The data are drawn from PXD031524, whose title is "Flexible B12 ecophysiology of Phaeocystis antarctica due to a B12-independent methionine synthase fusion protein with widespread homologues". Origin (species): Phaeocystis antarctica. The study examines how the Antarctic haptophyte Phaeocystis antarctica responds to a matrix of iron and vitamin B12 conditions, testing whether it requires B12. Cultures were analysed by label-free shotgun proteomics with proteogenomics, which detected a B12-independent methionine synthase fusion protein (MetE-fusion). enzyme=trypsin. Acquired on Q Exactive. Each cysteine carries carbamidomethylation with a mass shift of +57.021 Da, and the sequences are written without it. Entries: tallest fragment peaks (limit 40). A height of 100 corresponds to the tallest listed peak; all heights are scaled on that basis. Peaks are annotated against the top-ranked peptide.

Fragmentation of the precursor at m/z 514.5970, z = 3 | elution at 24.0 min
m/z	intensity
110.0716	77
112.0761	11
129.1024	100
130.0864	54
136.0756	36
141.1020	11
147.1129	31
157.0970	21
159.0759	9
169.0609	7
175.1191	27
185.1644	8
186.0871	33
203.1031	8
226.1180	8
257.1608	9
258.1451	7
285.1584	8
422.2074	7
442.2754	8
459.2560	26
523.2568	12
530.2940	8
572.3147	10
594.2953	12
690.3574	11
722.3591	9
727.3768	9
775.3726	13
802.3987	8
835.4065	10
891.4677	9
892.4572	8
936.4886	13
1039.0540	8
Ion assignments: 147.1129 = y1 +K, 422.2074 = y3 +M[Oxidation]Q, 523.2568 = y4 +T, 594.2953 = y5 +A, 892.4572 = y8 +GQL, 157.0970 = b2 +VG, 285.1584 = b3 +Q, 835.4065 = b8, 130.0864 = y1-NH3, 258.1451 = y2-NH3, 459.2560 = y4-CH4SO, 530.2940 = y5-CH4SO, 690.3574 = y6-NH3, 129.1024 = a2, 257.1608 = a3, 186.0871 = int GQ, 110.0716 = H immonium
Hits:
- VGQVHEGQLATM[Oxidation]QK | 99%
Chemical formula: C64H108N20O22S | Error: +1.6 ppm | Bond coverage: 8 of 13 | Source protein: 50S ribosomal protein L35 (PANT1444_LOCUS186, A0A7S0H8E6) | Taxon: Phaeocystis antarctica | Measured neutral mass: 1540.769 Da | Residues the ladder does not order: V1-G2, V4-E6, G7-Q8, M12-Q13